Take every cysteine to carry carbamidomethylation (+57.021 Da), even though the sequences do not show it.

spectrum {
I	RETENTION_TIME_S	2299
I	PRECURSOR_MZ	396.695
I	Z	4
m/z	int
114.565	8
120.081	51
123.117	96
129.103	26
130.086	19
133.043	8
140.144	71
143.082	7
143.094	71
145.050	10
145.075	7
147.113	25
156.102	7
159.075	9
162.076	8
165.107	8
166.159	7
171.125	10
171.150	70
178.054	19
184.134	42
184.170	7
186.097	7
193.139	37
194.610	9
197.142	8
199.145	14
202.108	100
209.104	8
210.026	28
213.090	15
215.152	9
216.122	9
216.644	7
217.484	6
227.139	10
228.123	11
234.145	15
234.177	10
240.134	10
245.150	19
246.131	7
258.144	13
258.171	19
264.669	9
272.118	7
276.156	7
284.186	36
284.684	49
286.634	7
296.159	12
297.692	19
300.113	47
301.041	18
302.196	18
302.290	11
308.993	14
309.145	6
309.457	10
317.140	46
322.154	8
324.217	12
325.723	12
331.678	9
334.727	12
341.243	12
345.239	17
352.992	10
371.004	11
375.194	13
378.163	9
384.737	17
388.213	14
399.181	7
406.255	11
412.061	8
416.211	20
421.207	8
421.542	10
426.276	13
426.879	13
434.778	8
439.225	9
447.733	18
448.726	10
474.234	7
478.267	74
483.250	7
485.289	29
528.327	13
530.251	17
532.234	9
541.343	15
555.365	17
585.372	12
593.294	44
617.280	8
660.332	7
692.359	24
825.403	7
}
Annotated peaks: 147.113 (y1 +K), 300.113 (y2 +E[+23.9581]), 825.403 (y7), 448.726 (y8++ +A), 317.140 (b2 +CR), 159.075 (b2++), 416.211 (b3 +V), 530.251 (b4 +N), 617.280 (b5 +S), 309.145 (b5++), 129.103 (y1-H2O), 130.086 (y1-NH3), 660.332 (y6-H2O), 399.181 (b3-NH3), 133.043 (a1), 388.213 (a3), 120.081 (imm F)
Possible peptides: {"CRVNSAAFPAPIEK and an aluminium ion in place of three protons (+23.958 Da), position not fixed by the fragments": "90%"}
Observed mass: 1582.751 Da

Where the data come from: Species sampled: Mus musculus. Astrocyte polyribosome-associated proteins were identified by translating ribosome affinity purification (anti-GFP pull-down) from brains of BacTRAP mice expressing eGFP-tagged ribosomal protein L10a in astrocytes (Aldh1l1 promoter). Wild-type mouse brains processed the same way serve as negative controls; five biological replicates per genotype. The peptides come from proteins digested with trypsin. Recorded with HCD fragmentation (instrument: Q Exactive HF).